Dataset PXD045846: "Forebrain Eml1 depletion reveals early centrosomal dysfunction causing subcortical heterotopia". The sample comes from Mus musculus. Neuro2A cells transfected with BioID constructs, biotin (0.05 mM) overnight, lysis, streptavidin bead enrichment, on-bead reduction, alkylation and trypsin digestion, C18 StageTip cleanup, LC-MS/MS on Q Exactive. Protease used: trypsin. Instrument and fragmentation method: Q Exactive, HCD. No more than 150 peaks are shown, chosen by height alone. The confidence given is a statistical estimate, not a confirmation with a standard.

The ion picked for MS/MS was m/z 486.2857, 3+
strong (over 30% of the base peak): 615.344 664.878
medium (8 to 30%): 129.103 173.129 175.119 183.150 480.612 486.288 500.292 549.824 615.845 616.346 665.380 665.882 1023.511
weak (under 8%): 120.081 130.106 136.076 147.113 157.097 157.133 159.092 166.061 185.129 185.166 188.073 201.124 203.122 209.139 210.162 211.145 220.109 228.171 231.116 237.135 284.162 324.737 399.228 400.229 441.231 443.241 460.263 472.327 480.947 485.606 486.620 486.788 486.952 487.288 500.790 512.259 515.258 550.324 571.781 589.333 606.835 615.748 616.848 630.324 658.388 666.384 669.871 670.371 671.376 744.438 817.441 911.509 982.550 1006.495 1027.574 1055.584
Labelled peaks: 175.119 (y1), 472.327 (y4), 658.388 (y6), 500.292 (y9 2+), 549.824 (y10 2+), 615.344 (y11 2+), 664.878 (y12 2+), 228.171 (b2), 911.509 (y8-NH3), 982.550 (y9-NH3), 606.835 (y11-NH3 2+), 210.162 (b2-H2O), 211.145 (b2-NH3), 480.612 (precursor-NH3 3+), 486.288 (precursor 3+), 157.133 (internal IA-CO), 185.129 (internal IA), 203.122 (internal VM-CO), 231.116 (internal VM), 480.947 (precursor-NH3 3+ isotope), 486.620 (precursor 3+ isotope), 500.790 (y9 2+ isotope), 550.324 (y10 2+ isotope), 615.845 (y11 2+ isotope), 616.346 (y11 2+ 2nd isotope), 616.848 (y11 2+ 3rd isotope), 665.380 (y12 2+ isotope), 665.882 (y12 2+ 2nd isotope), 666.384 (y12 2+ 3rd isotope)
Best hit: KVMVANRGEIAIR (0.99)
Modified residues: none | Molecular formula: C62H113N21O17S | Calculated mass: 1455.8344 Da | Mass error: +0.6 ppm | Cleavages seen: 7 of 12 | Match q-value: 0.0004 | Measured neutral mass: 1455.835 Da | Stretches of unproven order: A5-R7, G8-E9, I10-I12